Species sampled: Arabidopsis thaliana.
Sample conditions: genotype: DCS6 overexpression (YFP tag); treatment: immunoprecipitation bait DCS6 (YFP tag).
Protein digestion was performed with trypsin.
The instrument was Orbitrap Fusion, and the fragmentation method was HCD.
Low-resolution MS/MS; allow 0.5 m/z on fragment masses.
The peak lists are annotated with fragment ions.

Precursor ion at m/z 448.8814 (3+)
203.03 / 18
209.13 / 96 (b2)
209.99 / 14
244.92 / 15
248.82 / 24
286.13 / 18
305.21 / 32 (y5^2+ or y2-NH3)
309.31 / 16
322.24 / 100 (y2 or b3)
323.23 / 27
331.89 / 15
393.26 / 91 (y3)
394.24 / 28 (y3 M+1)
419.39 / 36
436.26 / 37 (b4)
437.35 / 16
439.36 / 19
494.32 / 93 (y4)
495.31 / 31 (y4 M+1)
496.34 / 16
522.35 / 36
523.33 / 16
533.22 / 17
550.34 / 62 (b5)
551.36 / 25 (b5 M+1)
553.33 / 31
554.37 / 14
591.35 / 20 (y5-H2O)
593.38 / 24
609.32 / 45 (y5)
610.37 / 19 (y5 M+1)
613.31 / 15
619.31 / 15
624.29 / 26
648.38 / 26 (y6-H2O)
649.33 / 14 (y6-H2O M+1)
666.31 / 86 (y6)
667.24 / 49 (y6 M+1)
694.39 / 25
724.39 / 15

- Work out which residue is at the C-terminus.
  Arginine, symbol R.

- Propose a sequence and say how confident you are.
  {"AHINNEGDTAFR": "99%"}